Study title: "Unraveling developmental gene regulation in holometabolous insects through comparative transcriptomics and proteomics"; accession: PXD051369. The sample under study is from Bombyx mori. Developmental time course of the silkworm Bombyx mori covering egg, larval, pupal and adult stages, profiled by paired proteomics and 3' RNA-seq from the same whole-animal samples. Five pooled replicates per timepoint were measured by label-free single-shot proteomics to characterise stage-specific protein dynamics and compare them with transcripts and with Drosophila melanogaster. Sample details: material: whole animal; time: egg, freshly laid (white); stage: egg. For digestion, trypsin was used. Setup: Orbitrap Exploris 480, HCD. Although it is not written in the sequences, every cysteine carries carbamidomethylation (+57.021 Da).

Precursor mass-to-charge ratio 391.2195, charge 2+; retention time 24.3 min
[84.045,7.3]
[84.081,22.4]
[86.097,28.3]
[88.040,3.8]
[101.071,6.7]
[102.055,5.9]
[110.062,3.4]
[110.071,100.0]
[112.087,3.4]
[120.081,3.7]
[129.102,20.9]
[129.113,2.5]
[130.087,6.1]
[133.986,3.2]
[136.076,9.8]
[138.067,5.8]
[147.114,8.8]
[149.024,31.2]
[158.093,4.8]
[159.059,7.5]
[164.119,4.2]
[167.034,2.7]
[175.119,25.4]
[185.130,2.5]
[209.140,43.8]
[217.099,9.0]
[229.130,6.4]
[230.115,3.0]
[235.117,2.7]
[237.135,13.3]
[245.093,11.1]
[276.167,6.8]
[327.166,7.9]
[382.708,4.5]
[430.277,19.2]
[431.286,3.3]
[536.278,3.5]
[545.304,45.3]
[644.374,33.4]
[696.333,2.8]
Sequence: HVDALAR - 99%
Formula: C33H56N12O10
Backbone bonds with an ion: 5 of 6
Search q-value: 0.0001
From protein: Hamartin (A0A8R2M171)
Location: 685-691
Neutral mass: 780.424 Da
Ions assigned: 175.119 -> y1; 430.277 -> y4; 545.304 -> y5; 644.374 -> y6; 237.135 -> b2; 536.278 -> b5; 158.093 -> y1-NH3; 229.130 -> y2-NH3; 209.140 -> a2; 382.708 -> parent-NH3²⁺; 185.130 -> int(AL); 86.097 -> imm L/I; 88.040 -> imm D; 110.071 -> imm H; 112.087 -> imm R-NH3; 129.113 -> imm R